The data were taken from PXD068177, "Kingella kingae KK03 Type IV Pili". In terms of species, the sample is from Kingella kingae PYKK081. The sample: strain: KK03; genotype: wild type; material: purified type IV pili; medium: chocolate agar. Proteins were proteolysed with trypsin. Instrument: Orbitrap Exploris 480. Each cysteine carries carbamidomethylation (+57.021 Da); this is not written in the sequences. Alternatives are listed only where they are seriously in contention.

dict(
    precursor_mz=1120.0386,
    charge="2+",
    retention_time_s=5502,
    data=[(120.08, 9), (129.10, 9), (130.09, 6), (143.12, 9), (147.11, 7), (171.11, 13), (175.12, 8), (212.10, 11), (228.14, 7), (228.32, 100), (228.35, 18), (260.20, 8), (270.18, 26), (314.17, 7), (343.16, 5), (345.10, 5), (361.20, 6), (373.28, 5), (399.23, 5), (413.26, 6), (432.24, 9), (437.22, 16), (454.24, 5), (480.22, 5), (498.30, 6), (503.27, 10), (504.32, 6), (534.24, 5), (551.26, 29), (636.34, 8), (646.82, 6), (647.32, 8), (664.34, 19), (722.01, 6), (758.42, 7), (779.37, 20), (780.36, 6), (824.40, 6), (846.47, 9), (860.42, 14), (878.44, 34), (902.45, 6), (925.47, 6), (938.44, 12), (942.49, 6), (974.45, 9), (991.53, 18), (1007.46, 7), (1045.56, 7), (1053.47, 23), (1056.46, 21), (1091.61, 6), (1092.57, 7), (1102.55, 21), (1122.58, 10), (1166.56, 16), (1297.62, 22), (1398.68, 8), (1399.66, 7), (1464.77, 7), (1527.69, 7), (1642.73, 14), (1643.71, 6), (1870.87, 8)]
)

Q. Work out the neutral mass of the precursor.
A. 2238.063 Da, the result of (m/z minus 1.00728) times 2.

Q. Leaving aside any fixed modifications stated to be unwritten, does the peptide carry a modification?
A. No reportable modification.

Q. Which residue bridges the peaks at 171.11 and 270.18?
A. The step is 99.07; valine (V) has residue mass 99.07 and matches it.

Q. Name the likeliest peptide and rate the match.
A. AVVVDLDETMLDNSAYAAWR
Confidence: 99%

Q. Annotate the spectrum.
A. 270.18 (b3); 1053.47 (y9); 1297.62 (y11); 1166.56 (y10); 1642.73 (y14); 171.11 (b2); 938.44 (y8); 503.27 (y4); 432.24 (y3); 143.12 (a2); 175.12 (y1); 1527.69 (y13); 314.17 (internal VVD); 824.40 (y7); 942.49 (b9); 361.20 (y2); 343.16 (internal LDN)
Another precursor seems to contribute: LGEHNIDVLEGNEQFINAAKIITHPNFNGNTLDNDIMLIK [z=4] - 147.11 (y1); 260.20 (y2); 373.28 (y3); 437.22 (b4); 504.32 (y4); 551.26 (b5); 664.34 (b6); 779.37 (b7); 878.44 (b8); 991.53 (b9)